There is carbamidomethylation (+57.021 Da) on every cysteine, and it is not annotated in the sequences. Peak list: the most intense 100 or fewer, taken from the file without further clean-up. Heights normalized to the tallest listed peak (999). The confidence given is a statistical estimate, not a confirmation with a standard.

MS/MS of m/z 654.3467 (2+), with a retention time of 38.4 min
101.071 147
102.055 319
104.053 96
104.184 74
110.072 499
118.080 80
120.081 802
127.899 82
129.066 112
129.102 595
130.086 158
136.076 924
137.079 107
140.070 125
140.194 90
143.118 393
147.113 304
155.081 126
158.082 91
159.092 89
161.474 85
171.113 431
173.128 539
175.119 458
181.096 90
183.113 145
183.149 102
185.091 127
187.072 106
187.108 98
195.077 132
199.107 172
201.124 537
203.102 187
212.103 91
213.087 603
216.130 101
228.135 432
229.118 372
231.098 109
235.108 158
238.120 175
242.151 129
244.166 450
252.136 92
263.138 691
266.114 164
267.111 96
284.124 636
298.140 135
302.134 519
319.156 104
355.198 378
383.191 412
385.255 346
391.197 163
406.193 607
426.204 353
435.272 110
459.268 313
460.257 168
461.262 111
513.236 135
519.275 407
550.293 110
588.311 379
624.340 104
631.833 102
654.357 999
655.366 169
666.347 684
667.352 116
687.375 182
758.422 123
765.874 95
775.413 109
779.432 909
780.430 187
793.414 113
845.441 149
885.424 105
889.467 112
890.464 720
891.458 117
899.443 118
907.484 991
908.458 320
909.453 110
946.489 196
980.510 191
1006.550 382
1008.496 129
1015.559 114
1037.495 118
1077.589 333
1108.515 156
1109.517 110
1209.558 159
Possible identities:
#1 ETAVQLFISGDK (confidence 0.99)
Calculated monoisotopic mass: 1306.6769 Da
Precursor error: +1.5 ppm
Explained intensity: 40%
Bonds covered: 9 of 11
Taxon: Homo sapiens
Measured neutral mass: 1306.679 Da
Order not fixed by the main ion series: E1-T2, G10-D11
Annotated peaks: 101.071 is Imm-Q, 102.055 is a1, 120.081 is Imm-F, 129.102 is y1-H2O, 130.086 is y1-NH3, 147.113 is y1, 203.102 is a2, 213.087 is b2-H2O, 231.098 is b2, 284.124 is b3-H2O, 302.134 is b3, 319.156 is y3, 383.191 is b4-H2O, 406.193 is y4, 519.275 is y5, 624.340 is b6-H2O, 666.347 is y6, 667.352 is y6 M+1, 779.432 is y7, 780.430 is y7 M+1, 889.467 is y8-H2O, 890.464 is y8-NH3, 907.484 is y8, 1006.550 is y9, 1077.589 is y10

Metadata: Biological source: Homo sapiens. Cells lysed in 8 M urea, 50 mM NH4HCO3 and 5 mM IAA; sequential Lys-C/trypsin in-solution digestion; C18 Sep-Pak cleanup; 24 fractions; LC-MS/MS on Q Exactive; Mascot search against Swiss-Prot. Experimental condition: run type: fraction series; strain: Hep3B; material: cells; health: hepatocellular carcinoma; method: Q Exactive, data-dependent LC-MS/MS; fraction: fraction 5. Fragmentation | HCD.